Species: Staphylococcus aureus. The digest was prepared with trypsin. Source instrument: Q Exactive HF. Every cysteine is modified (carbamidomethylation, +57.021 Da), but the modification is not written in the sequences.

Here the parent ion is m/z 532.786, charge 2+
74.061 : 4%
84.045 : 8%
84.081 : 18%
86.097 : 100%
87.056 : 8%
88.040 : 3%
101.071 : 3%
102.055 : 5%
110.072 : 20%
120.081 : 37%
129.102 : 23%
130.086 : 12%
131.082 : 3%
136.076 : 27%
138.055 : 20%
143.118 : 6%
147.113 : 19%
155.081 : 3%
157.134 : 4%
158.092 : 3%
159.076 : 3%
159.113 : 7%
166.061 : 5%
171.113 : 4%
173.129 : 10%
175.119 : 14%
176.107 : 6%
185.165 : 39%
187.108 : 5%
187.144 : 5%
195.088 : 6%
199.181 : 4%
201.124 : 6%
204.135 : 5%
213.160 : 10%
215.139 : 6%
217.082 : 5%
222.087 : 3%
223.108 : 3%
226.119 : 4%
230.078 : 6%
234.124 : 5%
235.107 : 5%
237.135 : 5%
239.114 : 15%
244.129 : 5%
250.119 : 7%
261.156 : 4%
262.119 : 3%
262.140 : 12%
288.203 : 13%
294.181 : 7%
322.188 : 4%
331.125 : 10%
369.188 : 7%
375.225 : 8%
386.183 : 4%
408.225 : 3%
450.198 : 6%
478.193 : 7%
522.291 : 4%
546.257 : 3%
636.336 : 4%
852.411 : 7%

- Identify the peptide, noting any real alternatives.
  {"VLTDNFLDK": "very strong, 99%"}

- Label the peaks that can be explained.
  [(86.097, "L/I immonium"), (185.165, "a2"), (120.081, "F immonium"), (129.102, "y1-H2O"), (147.113, "y1"), (84.081, "K-NH3 immonium"), (262.140, "y2"), (130.086, "y1-NH3"), (331.125, "internal TDN"), (213.160, "b2"), (87.056, "N immonium"), (375.225, "y3"), (852.411, "y7"), (478.193, "internal TDNF"), (230.078, "internal DN"), (215.139, "internal LT"), (234.124, "internal NF-CO"), (217.082, "internal TD"), (244.129, "y2-H2O"), (187.144, "internal LT-CO"), (636.336, "y5"), (74.061, "T immonium"), (522.291, "y4"), (88.040, "D immonium"), (262.119, "internal NF")]

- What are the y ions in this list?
  y1, y2, y3, y4, y5 and y7.